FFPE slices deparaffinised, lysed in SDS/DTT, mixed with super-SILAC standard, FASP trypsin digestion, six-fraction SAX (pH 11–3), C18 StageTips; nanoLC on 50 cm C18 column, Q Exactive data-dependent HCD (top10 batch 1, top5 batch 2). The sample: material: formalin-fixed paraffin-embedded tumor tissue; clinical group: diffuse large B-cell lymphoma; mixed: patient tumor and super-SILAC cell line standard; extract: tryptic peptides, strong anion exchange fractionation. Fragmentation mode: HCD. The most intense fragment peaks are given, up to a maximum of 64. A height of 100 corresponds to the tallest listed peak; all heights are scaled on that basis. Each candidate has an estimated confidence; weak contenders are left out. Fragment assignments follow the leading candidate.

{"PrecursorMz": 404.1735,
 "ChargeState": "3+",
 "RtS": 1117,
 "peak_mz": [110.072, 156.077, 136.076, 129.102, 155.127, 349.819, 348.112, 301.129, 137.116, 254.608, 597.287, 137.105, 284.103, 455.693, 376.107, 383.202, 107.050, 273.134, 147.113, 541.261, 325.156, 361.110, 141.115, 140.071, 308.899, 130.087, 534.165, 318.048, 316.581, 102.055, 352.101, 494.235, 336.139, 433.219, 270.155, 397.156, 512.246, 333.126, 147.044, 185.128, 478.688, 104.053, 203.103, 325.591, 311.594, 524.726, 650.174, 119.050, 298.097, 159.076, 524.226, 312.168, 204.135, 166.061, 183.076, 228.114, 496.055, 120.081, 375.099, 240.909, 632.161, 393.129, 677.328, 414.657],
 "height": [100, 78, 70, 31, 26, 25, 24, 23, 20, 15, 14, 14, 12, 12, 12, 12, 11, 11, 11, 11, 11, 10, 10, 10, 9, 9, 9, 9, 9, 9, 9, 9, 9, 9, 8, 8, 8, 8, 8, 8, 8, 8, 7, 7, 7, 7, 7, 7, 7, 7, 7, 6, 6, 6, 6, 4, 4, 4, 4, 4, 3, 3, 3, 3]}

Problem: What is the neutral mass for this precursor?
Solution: By the relation M = (m/z − 1.00728) × 3, M is 1209.499 Da.

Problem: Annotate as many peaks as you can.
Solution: y1 156.077, y3 312.168, y4 383.202, y5 512.246, y6^2 325.156, y8^2 455.693, y9^2 524.226, y9^3 349.819, b2 301.129, b6^2 414.657, b8^2 478.688, y5-H2O 494.235, a2 273.134, int. HC[Carbamidomethyl] 298.097, immonium E 102.055, immonium H 110.072, immonium Y 136.076, y9^2 iso1 524.726

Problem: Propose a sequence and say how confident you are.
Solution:
1) YHC[Carbamidomethyl]THEAGVH	0.99